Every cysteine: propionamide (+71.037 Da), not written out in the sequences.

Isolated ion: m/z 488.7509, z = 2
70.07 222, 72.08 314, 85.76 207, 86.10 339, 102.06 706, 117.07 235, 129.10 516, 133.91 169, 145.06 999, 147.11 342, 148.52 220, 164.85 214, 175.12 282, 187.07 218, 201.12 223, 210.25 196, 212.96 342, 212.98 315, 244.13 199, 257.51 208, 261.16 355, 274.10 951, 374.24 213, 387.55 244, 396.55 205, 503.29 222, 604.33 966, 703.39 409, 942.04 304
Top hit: SGEVTEINK (99%)
Modifications: none; Molecular formula: C40H69N11O17; Monoisotopic mass: 975.4873 Da; Mass error: -0.0 ppm; Intensity explained: 70%; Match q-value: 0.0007
Peak assignments:
y1 147.11
y2 261.16
y3 374.24
y4 503.29
y5 604.33
y6 703.39
b2 145.06
b3 274.10
y1-18 129.10
y2-17 244.13
a2 117.07
int(GE) 187.07
int(VT) 201.12
V immonium 72.08
L/I immonium 86.10
E immonium 102.06

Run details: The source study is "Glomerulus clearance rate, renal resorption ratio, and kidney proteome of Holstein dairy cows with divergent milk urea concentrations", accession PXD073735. Species sampled: Bos taurus. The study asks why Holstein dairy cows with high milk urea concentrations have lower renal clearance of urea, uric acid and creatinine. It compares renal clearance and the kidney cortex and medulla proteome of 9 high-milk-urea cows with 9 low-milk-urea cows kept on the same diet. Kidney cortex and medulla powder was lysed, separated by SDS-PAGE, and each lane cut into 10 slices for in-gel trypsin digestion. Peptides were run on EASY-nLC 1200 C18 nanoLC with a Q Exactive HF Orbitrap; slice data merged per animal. Sample details: strain: German Holstein; material: kidney cortex and medulla; medium: total mixed ration, 15% crude protein. Proteins were subjected to digestion with trypsin. MS used: Q Exactive HF.